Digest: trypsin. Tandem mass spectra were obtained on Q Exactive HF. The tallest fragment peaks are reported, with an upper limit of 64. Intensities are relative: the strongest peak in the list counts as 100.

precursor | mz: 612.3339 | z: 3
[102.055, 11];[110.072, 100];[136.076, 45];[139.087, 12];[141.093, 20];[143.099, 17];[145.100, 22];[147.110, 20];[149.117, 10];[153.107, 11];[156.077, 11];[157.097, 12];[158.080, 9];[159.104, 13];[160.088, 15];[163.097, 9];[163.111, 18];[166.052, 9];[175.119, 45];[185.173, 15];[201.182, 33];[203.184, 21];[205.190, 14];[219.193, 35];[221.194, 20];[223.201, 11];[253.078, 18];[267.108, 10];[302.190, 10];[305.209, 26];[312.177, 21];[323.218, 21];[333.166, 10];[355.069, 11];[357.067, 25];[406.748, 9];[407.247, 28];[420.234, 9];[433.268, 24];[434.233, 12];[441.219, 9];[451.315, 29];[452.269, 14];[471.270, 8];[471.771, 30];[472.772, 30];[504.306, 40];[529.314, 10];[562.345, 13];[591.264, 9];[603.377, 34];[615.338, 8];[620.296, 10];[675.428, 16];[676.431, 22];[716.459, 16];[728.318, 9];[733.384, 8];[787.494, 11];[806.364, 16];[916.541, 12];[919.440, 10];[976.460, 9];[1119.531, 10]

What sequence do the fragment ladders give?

The precursor sits at m/z 612.3339 with charge 3+, so the neutral mass is 1833.980 Da.

y series, C-terminal residue first, counted from water plus a proton (19.018):
y1 175.119: +156.101 = R
y2 312.177: +137.058 = H
y3 441.219: +129.042 = E
y? 806.364: +365.145 = residues not identified by this step
y? 919.440: +113.076 = L/I
y? 1119.531: +200.091 = a gap (could be A + E, in either order)
From the end of the y ladder to the whole peptide (MH+): 715.46 = residues not identified by this step

b ladder (N-terminus first), start = proton (1.007):
b1 433.268: +432.261 = Q with the terminal +304.21
b2 504.306: +71.038 = A
b3 603.377: +99.071 = V
b4 716.459: +113.082 = L/I
b5 787.494: +71.035 = A
b6 916.541: +129.047 = E

Reading, N- to C-terminus: (itraq8)-QAVLAEL[gap 365.145]EHR (unresolved stretches are given as masses). Each L may be isoleucine.

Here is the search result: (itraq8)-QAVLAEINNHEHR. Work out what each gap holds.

NNH weighs 365.145, for the gap of 365.145.
Peptide mass: 1833.975 Da (calculated).

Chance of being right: 0.99
Ion assignments: 102.055 E immonium; 110.072 H immonium; 175.119 y(1); 312.177 y(2); 433.268 b(1); 441.219 y(3); 504.306 b(2); 603.377 b(3); 716.459 b(4); 787.494 b(5); 806.364 y(6); 916.541 b(6); 919.440 y(7); 1119.531 y(9)